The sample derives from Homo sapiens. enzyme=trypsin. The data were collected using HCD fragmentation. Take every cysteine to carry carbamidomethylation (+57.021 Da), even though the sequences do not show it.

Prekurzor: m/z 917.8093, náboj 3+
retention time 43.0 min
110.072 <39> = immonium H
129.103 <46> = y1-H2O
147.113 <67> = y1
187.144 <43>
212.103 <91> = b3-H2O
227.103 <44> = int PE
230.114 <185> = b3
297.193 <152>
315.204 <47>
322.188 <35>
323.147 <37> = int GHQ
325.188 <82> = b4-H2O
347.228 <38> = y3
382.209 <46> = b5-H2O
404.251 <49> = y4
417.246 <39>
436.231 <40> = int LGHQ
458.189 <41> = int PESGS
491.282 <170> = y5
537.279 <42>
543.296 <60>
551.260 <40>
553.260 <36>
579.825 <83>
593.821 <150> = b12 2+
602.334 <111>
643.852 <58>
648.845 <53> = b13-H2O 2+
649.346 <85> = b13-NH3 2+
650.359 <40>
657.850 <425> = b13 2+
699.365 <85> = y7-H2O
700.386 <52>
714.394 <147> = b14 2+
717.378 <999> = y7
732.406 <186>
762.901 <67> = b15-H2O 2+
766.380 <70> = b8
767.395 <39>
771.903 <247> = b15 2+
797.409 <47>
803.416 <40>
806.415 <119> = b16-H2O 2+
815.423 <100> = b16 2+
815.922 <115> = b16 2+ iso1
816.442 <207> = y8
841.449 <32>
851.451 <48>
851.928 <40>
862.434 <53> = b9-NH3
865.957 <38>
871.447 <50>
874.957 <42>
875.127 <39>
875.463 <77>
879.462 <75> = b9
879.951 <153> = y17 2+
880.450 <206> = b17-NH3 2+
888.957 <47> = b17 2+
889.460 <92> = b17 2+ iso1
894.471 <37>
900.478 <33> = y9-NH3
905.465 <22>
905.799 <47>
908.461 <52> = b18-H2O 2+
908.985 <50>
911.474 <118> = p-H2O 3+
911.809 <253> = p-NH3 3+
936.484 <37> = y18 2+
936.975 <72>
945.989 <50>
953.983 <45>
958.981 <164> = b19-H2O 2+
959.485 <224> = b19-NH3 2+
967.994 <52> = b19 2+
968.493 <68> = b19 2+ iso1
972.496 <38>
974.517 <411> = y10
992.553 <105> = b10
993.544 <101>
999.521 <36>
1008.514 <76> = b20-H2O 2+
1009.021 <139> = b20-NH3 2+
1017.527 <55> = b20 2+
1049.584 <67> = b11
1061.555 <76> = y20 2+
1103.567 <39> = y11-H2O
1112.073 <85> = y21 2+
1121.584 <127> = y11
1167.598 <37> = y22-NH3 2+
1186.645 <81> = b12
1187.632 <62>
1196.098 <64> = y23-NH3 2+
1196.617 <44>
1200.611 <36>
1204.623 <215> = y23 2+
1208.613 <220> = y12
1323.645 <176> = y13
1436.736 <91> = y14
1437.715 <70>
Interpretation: AGTIGQTHLLGHQLDSFGTVPESGSLK as its M+1 isotope
Certainty: 90%
PTMs: none
Elemental formula: C120H192N34O40
Calculated mass: 2749.4035 Da
Bonds covered: 20 of 26
Species: Homo sapiens
Observed mass: 2750.406 Da (M+1 peak)